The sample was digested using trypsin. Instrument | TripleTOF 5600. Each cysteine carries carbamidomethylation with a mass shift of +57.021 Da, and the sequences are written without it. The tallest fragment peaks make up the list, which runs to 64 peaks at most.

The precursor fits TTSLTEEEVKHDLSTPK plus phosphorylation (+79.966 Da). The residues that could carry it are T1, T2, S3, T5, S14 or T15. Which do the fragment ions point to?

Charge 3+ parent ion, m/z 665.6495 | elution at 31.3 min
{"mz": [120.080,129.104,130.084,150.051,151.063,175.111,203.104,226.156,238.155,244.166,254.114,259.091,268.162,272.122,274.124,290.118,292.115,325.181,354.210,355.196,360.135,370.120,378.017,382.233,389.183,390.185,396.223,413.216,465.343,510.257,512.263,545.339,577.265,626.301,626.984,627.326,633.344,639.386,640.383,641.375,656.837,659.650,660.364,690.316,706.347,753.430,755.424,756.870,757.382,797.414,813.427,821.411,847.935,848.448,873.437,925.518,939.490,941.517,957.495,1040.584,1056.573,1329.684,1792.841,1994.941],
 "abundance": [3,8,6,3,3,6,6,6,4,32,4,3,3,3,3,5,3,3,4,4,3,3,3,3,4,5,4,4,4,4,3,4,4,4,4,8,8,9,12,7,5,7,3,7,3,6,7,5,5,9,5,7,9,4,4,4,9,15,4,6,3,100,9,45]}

Checked against b2 at 203.104 and y15 at 1792.841: S3 fits, no fit for T2. What is seen for b2 at 203.104 and y15 at 1792.841 fits S3 and does not fit T1. With the modification on S3 there is a fit to y13++ at 756.870 and y14++ at 813.427; with it on T5 there is not. The location is S3: TTS[Phospho]LTEEEVKHDLSTPK.

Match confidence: 98%
Matched peaks:
244.166 y2
545.339 y5
660.364 y6
797.414 y7
925.518 y8
706.347 y12++
756.870 y13++
813.427 y14++
1792.841 y15
203.104 b2
129.104 y1-H2O
130.084 y1-NH3
226.156 y2-H2O
847.935 y15-H3PO4++
272.122 b3-H3PO4
659.650 precursor-H2O+++
1994.941 precursor